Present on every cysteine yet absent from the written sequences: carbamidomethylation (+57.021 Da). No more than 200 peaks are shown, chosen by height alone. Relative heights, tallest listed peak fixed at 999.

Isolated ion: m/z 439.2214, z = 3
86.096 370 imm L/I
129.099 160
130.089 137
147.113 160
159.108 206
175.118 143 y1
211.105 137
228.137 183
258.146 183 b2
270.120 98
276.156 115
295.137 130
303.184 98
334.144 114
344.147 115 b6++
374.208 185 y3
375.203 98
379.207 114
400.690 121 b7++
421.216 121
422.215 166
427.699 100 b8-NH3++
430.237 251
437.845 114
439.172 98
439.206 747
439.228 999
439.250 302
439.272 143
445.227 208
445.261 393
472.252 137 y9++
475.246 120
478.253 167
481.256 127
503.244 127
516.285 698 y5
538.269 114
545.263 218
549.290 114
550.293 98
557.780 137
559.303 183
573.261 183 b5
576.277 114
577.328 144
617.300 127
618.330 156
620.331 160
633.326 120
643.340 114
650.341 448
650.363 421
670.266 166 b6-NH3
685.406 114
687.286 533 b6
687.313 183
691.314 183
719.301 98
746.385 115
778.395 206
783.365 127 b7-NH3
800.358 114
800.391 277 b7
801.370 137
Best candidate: KEDAENLAAAQR
Est. probability: 95%
Could also be: -
Modified residues: none; Molecular formula: C53H90N18O21; Calculated mass: 1314.6528 Da; Precursor mass error: -7.9 ppm; Backbone bonds with an ion: 7 of 11; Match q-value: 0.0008; Taxon: Homo sapiens; Precursor neutral mass: 1314.642 Da; Stretches of unproven order: K1-E2, A4-E5, A10-Q11

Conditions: Species: Homo sapiens. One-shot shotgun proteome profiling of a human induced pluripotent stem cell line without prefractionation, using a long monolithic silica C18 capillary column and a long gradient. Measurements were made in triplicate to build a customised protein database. Cleavage enzyme: trypsin. For these measurements the instrument was TripleTOF 5600.